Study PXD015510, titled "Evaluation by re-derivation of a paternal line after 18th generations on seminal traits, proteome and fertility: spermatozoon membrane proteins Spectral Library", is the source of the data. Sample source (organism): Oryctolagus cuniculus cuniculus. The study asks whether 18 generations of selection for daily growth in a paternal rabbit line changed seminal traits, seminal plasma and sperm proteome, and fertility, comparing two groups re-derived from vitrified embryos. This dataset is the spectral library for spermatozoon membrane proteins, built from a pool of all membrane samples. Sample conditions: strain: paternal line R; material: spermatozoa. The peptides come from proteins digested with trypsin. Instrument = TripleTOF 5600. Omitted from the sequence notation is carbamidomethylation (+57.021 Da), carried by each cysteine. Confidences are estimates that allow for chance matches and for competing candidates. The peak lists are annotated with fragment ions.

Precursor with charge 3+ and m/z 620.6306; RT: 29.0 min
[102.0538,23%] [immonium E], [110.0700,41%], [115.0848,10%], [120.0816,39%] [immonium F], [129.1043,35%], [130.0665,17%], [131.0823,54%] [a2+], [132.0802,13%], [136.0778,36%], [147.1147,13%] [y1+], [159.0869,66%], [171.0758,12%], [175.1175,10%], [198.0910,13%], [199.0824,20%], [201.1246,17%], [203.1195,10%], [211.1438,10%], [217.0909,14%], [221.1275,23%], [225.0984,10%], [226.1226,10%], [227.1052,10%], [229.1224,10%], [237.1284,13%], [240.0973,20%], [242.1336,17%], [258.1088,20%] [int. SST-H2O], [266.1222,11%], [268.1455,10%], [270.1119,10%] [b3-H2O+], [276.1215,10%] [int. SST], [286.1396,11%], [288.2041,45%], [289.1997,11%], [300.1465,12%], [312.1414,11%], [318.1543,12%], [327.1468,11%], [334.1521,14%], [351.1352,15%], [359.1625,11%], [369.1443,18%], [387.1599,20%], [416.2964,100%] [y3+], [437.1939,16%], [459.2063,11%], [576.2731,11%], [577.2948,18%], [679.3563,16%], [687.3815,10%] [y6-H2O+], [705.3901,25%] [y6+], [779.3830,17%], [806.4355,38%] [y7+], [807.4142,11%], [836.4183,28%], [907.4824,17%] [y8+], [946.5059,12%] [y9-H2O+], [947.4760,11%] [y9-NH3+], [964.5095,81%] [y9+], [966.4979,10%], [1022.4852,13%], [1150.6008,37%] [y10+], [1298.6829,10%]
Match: SAESSTFWGTTSSDLRK
Reliability: probable
Chemical formula: C79H122N22O30; Calculated monoisotopic mass: 1858.8697 Da; Error: +0.1 ppm; Protein: Equatorin (EQTN, G1TE70); Organism: Oryctolagus cuniculus; Order not fixed by the main ion series: S1-F7, S12-D14, L15-R16